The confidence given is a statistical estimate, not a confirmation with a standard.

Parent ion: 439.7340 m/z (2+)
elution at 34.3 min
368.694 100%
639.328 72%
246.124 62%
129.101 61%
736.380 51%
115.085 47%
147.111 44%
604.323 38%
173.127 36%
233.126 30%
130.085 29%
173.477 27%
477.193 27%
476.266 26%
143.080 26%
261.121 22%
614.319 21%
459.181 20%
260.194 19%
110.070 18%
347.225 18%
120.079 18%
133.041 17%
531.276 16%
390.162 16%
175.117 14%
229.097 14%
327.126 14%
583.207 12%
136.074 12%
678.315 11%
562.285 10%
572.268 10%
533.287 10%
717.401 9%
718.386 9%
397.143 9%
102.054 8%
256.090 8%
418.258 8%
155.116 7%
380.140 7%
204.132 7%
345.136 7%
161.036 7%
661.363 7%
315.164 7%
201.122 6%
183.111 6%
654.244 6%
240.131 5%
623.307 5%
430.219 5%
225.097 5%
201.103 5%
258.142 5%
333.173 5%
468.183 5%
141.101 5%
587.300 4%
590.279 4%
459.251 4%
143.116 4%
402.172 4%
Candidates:
1. AAPYESIK | 99%
Modifications: none
Chemical formula: C40H63N9O13
Precursor mass error: -1.2 ppm
Intensity explained: 58%
Measured neutral mass: 877.453 Da
Residues whose order the peaks leave open: none
Ions assigned: 147.111 is y1, 260.194 is y2, 347.225 is y3, 476.266 is y4, 639.328 is y5, 736.380 is y6, 368.694 is y6++, 143.080 is b2, 240.131 is b3, 129.101 is y1-H2O, 130.085 is y1-NH3, 115.085 is a2, 173.127 is internal SI-CO, 183.111 is internal SI-H2O, 201.122 is internal SI, 233.126 is internal PY-CO, 261.121 is internal PY, 380.140 is internal YES, 390.162 is internal PYE, 477.193 is internal PYES, 590.279 is internal PYESI, 102.054 is immonium E, 136.074 is immonium Y
Further peaks fit a co-eluting peptide: HSGDEGALQC(cam)LK (3+), giving 225.097 is b2, 397.143 is b4, 583.207 is b6, 654.244 is b7, 661.363 is y5

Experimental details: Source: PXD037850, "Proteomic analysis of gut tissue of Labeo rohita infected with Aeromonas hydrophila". Sample organism: Labeo rohita. SDS lysis, FASP trypsin digestion, C18 tip cleanup; 1 ug peptides on Easy-nLC 1200 with Orbitrap Fusion, 120 min gradient, DDA, label-free quantification. The sample: material: intestine tissue; treatment: vehicle (PBS injection); time: 48 hours post infection. Enzyme: trypsin. Fragmentation: HCD; instrument: Orbitrap Fusion.